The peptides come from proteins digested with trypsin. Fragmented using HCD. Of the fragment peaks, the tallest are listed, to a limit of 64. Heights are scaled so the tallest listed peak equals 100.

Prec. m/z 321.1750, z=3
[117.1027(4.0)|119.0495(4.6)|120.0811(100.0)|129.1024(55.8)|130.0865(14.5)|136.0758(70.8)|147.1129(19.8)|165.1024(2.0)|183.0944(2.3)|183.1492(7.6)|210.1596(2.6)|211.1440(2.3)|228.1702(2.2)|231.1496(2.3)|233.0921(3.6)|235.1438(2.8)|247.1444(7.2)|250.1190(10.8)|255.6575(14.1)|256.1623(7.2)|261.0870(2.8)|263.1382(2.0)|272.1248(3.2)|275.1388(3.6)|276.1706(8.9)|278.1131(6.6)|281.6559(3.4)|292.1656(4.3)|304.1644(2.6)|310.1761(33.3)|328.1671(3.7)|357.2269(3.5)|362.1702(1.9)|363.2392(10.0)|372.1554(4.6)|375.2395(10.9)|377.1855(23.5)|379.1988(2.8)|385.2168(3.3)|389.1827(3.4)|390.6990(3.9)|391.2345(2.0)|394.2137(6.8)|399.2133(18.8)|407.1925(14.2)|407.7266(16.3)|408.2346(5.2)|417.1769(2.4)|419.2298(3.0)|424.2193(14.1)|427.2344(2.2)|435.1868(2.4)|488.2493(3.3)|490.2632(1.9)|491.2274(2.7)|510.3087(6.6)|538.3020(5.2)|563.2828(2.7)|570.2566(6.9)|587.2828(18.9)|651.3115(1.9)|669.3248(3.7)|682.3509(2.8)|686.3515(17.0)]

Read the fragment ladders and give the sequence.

Neutral precursor mass: 960.503 Da, from m/z 321.1750 at charge 3+.

y-ion series, C-terminus onward, starting at 19.018 (water plus a proton):
y1 147.1129: +128.0951 = K
y2 310.1761: +163.0632 = Y
y3 424.2193: +114.0432 = N
y4 587.2828: +163.0635 = Y
y5 686.3515: +99.0687 = V
Going from the last y ion to the whole peptide (MH+): 275.16 = a gap, perhaps F + K

b series | from N-terminus | start H+ (1.007):
b2 276.1706: +275.1633 = a gap, perhaps F + K
b3 375.2395: +99.0689 = V
b4 538.3020: +163.0625 = Y
MH+ - H2O - last b ion: 405.20 = an unread stretch

These singly charged ions give only part of the sequence: <gap 275.1633>VYNYK.

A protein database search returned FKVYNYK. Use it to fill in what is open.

275.1633: FK, 275.163 by calculation
Whole peptide: calculated 960.507 Da, measured 960.503.

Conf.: confident
Matched peaks:
120.0811,imm F
136.0758,imm Y
129.1024,y1-18
310.1761,y2
147.1129,y1
587.2828,y4
399.2133,y6-17^2
686.3515,y5
407.7266,y6^2
130.0865,y1-17
407.1925,y3-17
424.2193,y3
375.2395,b3
250.1190,int YN-28
276.1706,b2
570.2566,y4-17
278.1131,int YN
510.3087,a4
538.3020,b4
292.1656,y2-18
669.3248,y5-17
357.2269,b3-18
235.1438,int VY-28
228.1702,int KV
263.1382,int VY
391.2345,int KVY